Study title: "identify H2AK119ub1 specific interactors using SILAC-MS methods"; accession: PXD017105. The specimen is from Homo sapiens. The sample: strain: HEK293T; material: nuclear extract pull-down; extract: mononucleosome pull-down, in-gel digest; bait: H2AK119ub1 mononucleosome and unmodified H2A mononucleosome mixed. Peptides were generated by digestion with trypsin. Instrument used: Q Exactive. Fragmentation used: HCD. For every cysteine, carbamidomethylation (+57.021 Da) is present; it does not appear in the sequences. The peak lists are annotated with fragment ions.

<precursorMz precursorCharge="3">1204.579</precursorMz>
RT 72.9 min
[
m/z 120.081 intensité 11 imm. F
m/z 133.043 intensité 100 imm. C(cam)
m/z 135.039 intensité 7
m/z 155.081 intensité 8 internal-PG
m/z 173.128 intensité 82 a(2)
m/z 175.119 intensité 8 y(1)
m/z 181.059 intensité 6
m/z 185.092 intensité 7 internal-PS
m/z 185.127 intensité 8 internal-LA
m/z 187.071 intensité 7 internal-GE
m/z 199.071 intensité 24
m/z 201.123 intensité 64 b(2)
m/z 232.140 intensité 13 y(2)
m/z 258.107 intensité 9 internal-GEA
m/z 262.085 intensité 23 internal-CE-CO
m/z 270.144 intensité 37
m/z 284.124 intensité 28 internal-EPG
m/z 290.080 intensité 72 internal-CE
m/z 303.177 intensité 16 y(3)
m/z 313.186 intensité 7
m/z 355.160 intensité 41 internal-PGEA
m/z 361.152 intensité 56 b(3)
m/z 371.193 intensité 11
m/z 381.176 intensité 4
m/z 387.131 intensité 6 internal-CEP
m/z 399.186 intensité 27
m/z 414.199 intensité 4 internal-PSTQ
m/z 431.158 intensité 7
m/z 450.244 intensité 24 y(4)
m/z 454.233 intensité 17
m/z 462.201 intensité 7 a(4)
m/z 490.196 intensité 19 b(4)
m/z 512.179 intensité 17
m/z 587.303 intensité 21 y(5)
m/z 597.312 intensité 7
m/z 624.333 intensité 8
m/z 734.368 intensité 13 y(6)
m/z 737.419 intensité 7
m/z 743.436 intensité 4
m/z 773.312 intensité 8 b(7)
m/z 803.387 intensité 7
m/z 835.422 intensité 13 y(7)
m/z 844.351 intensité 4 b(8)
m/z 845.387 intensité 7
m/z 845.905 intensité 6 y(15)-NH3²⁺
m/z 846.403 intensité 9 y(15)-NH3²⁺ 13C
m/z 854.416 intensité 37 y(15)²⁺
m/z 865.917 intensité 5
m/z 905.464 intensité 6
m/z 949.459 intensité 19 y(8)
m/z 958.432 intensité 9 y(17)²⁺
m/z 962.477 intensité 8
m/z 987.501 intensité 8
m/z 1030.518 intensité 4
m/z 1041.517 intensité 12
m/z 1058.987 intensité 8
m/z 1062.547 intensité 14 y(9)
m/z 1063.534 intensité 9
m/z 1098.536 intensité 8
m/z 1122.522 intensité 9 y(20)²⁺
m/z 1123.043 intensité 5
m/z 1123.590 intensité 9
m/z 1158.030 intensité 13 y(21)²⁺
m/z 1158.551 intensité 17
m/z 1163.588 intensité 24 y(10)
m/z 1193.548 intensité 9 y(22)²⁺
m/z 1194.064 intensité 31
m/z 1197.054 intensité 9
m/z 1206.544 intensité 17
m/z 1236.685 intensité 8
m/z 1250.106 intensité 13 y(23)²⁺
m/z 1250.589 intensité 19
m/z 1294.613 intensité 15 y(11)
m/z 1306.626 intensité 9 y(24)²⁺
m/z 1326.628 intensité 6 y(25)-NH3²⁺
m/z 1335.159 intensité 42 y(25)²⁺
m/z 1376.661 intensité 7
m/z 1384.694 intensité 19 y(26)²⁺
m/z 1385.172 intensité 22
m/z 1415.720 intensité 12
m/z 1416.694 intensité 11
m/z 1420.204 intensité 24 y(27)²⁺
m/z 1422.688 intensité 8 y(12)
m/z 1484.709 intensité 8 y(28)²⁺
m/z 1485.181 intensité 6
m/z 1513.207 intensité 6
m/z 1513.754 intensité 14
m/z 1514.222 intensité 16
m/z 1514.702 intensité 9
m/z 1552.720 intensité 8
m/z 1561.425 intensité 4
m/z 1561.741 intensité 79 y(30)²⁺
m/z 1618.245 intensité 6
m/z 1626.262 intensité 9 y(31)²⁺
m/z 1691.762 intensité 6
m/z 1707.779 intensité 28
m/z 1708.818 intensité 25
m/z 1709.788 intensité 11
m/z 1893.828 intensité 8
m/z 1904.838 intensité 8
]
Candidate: SLCEPGEAVGLLAAQSIGEPSTQMTLNTFHFAGR, carrying a sodium ion in place of a proton (+21.982 Da) at an undetermined site
ID confidence: 90%
Lower-ranked matches: -
Measured neutral mass: 3610.715 Da